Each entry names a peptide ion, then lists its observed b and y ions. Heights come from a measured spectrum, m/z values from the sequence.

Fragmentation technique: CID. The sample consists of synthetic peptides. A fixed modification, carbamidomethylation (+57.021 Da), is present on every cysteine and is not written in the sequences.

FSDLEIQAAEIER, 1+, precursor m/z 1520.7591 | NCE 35
546.288: 5 "y4"
592.261: 9 "b5"
617.325: 11 "y5"
688.362: 18 "y6"
705.345: 10 "b6"
816.421: 24 "y7"
833.404: 6 "b7"
904.441: 11 "b8"
929.505: 251 "y8"
975.478: 12 "b9"
1058.548: 27 "y9"
1104.521: 26 "b10"
1171.632: 999 "y10"
1217.605: 11 "b11"
1286.659: 102 "y11"
1346.647: 10 "b12"
1373.691: 13 "y12"

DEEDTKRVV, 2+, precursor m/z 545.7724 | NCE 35
217.155: 237 "y2"
245.077: 257 "b2"
251.179: 6 "y4++"
301.703: 166 "y5++"
359.216: 70 "y6++"
359.648: 21 "b6++"
373.256: 223 "y3"
374.119: 136 "b3"
423.738: 470 "y7++"
437.699: 163 "b7++"
487.233: 175 "b8++"
488.259: 999 "y8++"
501.351: 204 "y4"
590.194: 49 "b5"
602.398: 422 "y5"
717.425: 369 "y6"
718.289: 128 "b6"
846.468: 210 "y7"
874.390: 49 "b7"
973.458: 5 "b8"
975.511: 1 "y8"

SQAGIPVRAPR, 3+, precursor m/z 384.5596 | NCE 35
175.119: 2 "y1"
216.098: 168 "b2"
250.159: 1 "y4++"
272.172: 1 "y2"
287.135: 37 "b3"
299.693: 2 "y5++"
343.209: 1 "y3"
344.156: 2 "b4"
348.219: 28 "y6++"
404.761: 10 "y7++"
405.235: 10 "b8++"
433.272: 195 "y8++"
440.754: 1 "b9++"
457.241: 3 "b5"
468.791: 999 "y9++"
532.820: 2 "y10++"
554.293: 1 "b6"
598.378: 1 "y5"
653.362: 1 "b7"
695.431: 1 "y6"
808.515: 1 "y7"
865.537: 1 "y8"

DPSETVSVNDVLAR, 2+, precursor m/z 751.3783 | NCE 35
213.087: 3 "b2"
246.156: 36 "y2"
300.119: 33 "b3"
359.240: 74 "y3"
429.162: 64 "b4"
437.243: 2 "y8++"
458.309: 58 "y4"
530.209: 141 "b5"
537.301: 6 "y10++"
573.336: 53 "y5"
629.278: 301 "b6"
645.338: 21 "y12++"
687.378: 394 "y6"
693.865: 72 "y13++"
716.310: 105 "b7"
786.447: 194 "y7"
815.378: 69 "b8"
873.479: 999 "y8"
929.421: 19 "b9"
972.547: 311 "y9"
1044.448: 29 "b10"
1073.595: 359 "y10"
1143.516: 54 "b11"
1202.638: 56 "y11"
1256.600: 46 "b12"
1289.670: 26 "y12"
1327.638: 29 "b13"
1386.722: 1 "y13"

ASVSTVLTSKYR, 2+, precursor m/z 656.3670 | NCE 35
258.145: 17 "b3"
338.182: 139 "y2"
345.177: 25 "b4"
384.224: 31 "y6++"
433.758: 37 "y7++"
446.225: 21 "b5"
466.277: 122 "y3"
484.282: 116 "y8++"
527.798: 500 "y9++"
545.293: 28 "b6"
553.309: 354 "y4"
569.311: 58 "b11++"
577.332: 390 "y10++"
620.848: 188 "y11++"
658.377: 1 "b7"
759.425: 9 "b8"
767.441: 999 "y6"
846.457: 6 "b9"
866.509: 437 "y7"
967.557: 231 "y8"
974.552: 13 "b10"
1054.589: 259 "y9"
1137.615: 34 "b11"
1153.658: 23 "y10"
1240.690: 1 "y11"

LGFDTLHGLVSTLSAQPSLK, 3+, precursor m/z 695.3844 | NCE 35
260.197: 8 "y2"
318.181: 2 "b3"
322.192: 2 "y6++"
347.229: 12 "y3"
365.708: 4 "y7++"
392.703: 2 "b7++"
421.214: 5 "b8++"
422.250: 35 "y8++"
433.208: 10 "b4"
444.282: 415 "y4"
472.774: 25 "y9++"
477.756: 46 "b9++"
516.290: 51 "y10++"
527.290: 113 "b10++"
534.256: 9 "b5"
565.824: 25 "y11++"
570.806: 31 "b11++"
572.340: 186 "y5"
621.330: 174 "b12++"
622.366: 23 "y12++"
643.377: 403 "y6"
647.340: 19 "b6"
650.877: 17 "y13++"
677.872: 587 "b13++"
721.388: 262 "b14++"
730.409: 999 "y7"
756.906: 129 "b15++"
775.949: 4 "y15++"
784.399: 13 "b7"
820.936: 659 "b16++"
826.473: 29 "y16++"
841.420: 6 "b8"
843.493: 202 "y8"
869.462: 26 "b17++"
883.986: 16 "y17++"
912.978: 32 "b18++"
944.541: 53 "y9"
954.504: 56 "b9"
957.520: 14 "y18++"
969.520: 131 "b19++"
986.031: 10 "y19++"
1031.573: 92 "y10"
1053.573: 133 "b10"
1130.642: 11 "y11"
1140.605: 32 "b11"
1241.652: 28 "b12"
1243.726: 9 "y12"
1354.737: 7 "b13"
1441.769: 1 "b14"
1512.806: 2 "b15"
1640.864: 1 "b16"
1824.949: 1 "b18"

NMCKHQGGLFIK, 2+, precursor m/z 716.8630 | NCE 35
246.091: 79 "b2"
260.197: 73 "y2"
400.171: 143 "b6++"
406.121: 248 "b3"
407.265: 196 "y3"
428.681: 106 "b7++"
450.259: 123 "y8++"
457.192: 93 "b8++"
513.734: 182 "b9++"
520.349: 135 "y4"
534.216: 164 "b4"
577.371: 290 "y5"
587.268: 260 "b10++"
594.321: 693 "y10++"
634.392: 619 "y6"
643.810: 692 "b11++"
659.842: 414 "y11++"
671.275: 602 "b5"
762.451: 332 "y7"
799.334: 154 "b6"
856.355: 77 "b7"
899.510: 999 "y8"
913.377: 129 "b8"
1026.461: 292 "b9"
1027.605: 511 "y9"
1173.529: 270 "b10"
1187.635: 334 "y10"
1286.613: 184 "b11"

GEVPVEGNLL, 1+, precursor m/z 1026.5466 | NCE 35
359.229: 1 "y3"
383.193: 17 "b4"
416.250: 2 "y4"
482.261: 11 "b5"
545.293: 104 "y5"
611.304: 106 "b6"
644.361: 4 "y6"
668.325: 40 "b7"
741.414: 999 "y7"
782.368: 102 "b8"
840.483: 144 "y8"
895.452: 569 "b9"
969.525: 1 "y9"

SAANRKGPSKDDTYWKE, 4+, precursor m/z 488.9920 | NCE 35
148.060: 26 "y1"
159.076: 54 "b2"
210.122: 1 "b6+++"
229.130: 6 "b7+++"
230.114: 13 "b3"
276.155: 41 "y2"
290.491: 3 "b9+++"
313.153: 22 "y4++"
333.189: 10 "b10+++"
343.191: 34 "b7++"
344.156: 11 "b4"
362.170: 12 "y8+++"
363.676: 16 "y5++"
371.532: 33 "b11+++"
391.180: 19 "y9+++"
409.874: 313 "b12+++"
421.190: 15 "y6++"
423.531: 25 "y10+++"
435.233: 9 "b9++"
442.538: 33 "y11+++"
443.557: 107 "b13+++"
462.235: 160 "y3"
497.911: 15 "b14+++"
499.281: 53 "b10++"
500.258: 23 "b5"
537.271: 18 "y13+++"
559.938: 66 "b15+++"
575.285: 112 "y14+++"
586.267: 22 "y9++"
598.964: 999 "y15+++"
602.636: 141 "b16+++"
614.307: 107 "b12++"
622.643: 107 "y16+++"
625.298: 106 "y4"
628.353: 39 "b6"
634.793: 32 "y10++"
663.304: 141 "y11++"
664.831: 56 "b13++"
685.374: 13 "b7"
726.346: 97 "y5"
727.352: 44 "y12++"
746.363: 92 "b14++"
782.427: 10 "b8"
805.402: 3 "y13++"
839.403: 213 "b15++"
841.373: 13 "y6"
862.424: 2 "y14++"
869.459: 3 "b9"
903.450: 1 "b16++"
933.461: 1 "y16++"
956.400: 8 "y7"
997.554: 1 "b10"
1084.495: 1 "y8"
1171.527: 1 "y9"
1268.579: 1 "y10"

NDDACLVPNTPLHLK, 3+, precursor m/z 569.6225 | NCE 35
199.132: 9 "y3++"
230.077: 93 "b2"
260.197: 15 "y2"
304.200: 23 "y5++"
345.104: 105 "b3"
354.724: 7 "y6++"
397.256: 11 "y3"
416.141: 51 "b4"
460.272: 999 "y8++"
509.806: 155 "y9++"
510.340: 62 "y4"
576.172: 21 "b5"
607.393: 77 "y5"
646.363: 248 "y11++"
681.882: 325 "y12++"
689.256: 207 "b6"
708.440: 31 "y6"
739.395: 695 "y13++"
780.877: 32 "b14++"
788.324: 199 "b7"
796.909: 146 "y14++"
822.483: 15 "y7"
885.377: 7 "b8"
919.536: 371 "y8"
999.420: 6 "b9"
1018.604: 5 "y9"
1100.468: 7 "b10"
1131.688: 4 "y10"

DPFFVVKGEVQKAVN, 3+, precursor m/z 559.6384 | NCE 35
213.087: 86 "b2"
216.134: 14 "y4++"
232.129: 14 "y2"
280.164: 18 "y5++"
303.166: 13 "y3"
329.698: 76 "y6++"
360.155: 360 "b3"
394.219: 42 "y7++"
417.231: 43 "b7++"
422.730: 37 "y8++"
431.261: 85 "y4"
507.224: 327 "b4"
510.263: 140 "b9++"
536.311: 582 "y10++"
559.320: 4 "y5"
559.798: 4 "b10++"
585.846: 999 "y11++"
606.292: 183 "b5"
623.827: 38 "b11++"
658.388: 108 "y6"
659.380: 950 "y12++"
705.361: 108 "b6"
723.393: 112 "b13++"
732.914: 982 "y13++"
772.927: 677 "b14++"
787.431: 154 "y7"
833.456: 26 "b7"
844.452: 117 "y8"
890.477: 12 "b8"
972.547: 23 "y9"
1019.520: 38 "b9"
1071.616: 1 "y10"
1118.588: 9 "b10"
1170.684: 1 "y11"
1246.647: 1 "b11"

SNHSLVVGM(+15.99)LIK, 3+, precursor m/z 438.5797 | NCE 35
130.602: 2 "y2++"
147.113: 69 "y1"
170.074: 1 "b3++"
187.144: 21 "y3++"
202.082: 5 "b2"
260.197: 70 "y2"
270.132: 43 "b5++"
289.173: 81 "y5++"
319.666: 533 "b6++"
338.707: 999 "y6++"
369.201: 561 "b7++"
373.281: 20 "y3"
388.241: 168 "y7++"
397.711: 38 "b8++"
426.173: 20 "b4"
471.229: 15 "b9++"
488.299: 2 "y9++"
520.316: 44 "y4"
527.771: 110 "b10++"
539.257: 162 "b5"
556.828: 11 "y10++"
577.338: 709 "y5"
584.313: 227 "b11++"
638.326: 559 "b6"
676.406: 783 "y6"
737.394: 36 "b7"
775.475: 27 "y7"
794.416: 2 "b8"
941.451: 2 "b9"
1054.535: 2 "b10"

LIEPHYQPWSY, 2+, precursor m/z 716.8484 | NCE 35
227.175: 80 "b2"
269.113: 174 "y2"
356.218: 61 "b3"
441.229: 6 "b7++"
453.271: 9 "b4"
455.193: 30 "y3"
489.756: 7 "b8++"
539.243: 4 "y8++"
552.245: 848 "y4"
582.795: 173 "b9++"
590.330: 55 "b5"
603.764: 91 "y9++"
626.311: 786 "b10++"
660.306: 50 "y10++"
680.304: 85 "y5"
753.393: 117 "b6"
843.367: 19 "y6"
881.452: 999 "b7"
978.504: 40 "b8"
980.426: 20 "y7"
1077.479: 248 "y8"
1164.584: 438 "b9"
1206.521: 210 "y9"
1251.616: 40 "b10"
1319.605: 3 "y10"

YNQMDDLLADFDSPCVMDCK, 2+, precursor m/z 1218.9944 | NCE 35
406.172: 20 "b3"
422.170: 50 "y3"
537.213: 22 "b4"
553.211: 151 "y4"
629.749: 4 "y10++"
652.240: 80 "b5"
652.279: 80 "y5"
687.262: 11 "y11++"
767.266: 58 "b6"
779.323: 9 "y13++"
812.310: 34 "y6"
880.351: 111 "b7"
893.378: 9 "y15++"
909.363: 699 "y7"
950.892: 15 "y16++"
993.435: 251 "b8"
996.395: 678 "y8"
1016.412: 17 "y17++"
1064.472: 200 "b9"
1080.441: 83 "y18++"
1111.422: 349 "y9"
1137.463: 24 "y19++"
1179.499: 255 "b10"
1258.490: 451 "y10"
1326.567: 100 "b11"
1373.517: 757 "y11"
1441.594: 232 "b12"
1444.554: 999 "y12"
1528.626: 197 "b13"
1557.638: 413 "y13"
1625.679: 14 "b14"
1670.722: 102 "y14"
1785.709: 114 "b15"
1785.749: 114 "y15"
1884.778: 80 "b16"
1900.776: 65 "y16"